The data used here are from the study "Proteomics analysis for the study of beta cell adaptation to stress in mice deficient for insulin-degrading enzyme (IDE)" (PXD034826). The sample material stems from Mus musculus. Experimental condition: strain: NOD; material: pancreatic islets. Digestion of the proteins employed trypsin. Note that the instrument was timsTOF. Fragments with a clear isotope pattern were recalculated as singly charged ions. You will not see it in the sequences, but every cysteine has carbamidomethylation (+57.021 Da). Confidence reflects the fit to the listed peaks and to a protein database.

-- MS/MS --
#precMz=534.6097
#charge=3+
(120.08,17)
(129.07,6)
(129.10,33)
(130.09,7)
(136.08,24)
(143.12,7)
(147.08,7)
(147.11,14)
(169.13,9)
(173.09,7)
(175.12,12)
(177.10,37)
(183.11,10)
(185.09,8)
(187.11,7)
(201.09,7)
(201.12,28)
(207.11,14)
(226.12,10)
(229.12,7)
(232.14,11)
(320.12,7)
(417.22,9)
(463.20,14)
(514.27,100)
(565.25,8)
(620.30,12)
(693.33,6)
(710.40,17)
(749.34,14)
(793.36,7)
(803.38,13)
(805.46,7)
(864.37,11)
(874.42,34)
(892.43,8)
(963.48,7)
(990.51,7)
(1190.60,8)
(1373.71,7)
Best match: EVVNQHNAPVPQGGR (90%)
PTMs: none | Calculated monoisotopic mass: 1600.8070 Da | Bond coverage: 6 of 14 | Source protein: Protein transport protein Sec23B (Sec23b, Q9D662) | Species: Mus musculus | Measured neutral mass: 1600.807 Da
Fragment ions:
y_5 514.27
b_8-H2O 874.42
a_2 201.12
y_7 710.40
b_7-H2O 803.38
y_1 175.12
y_2 232.14
int. PQ 226.12
y_4 417.22
b_8 892.43
b_2 229.12
y_13 1373.71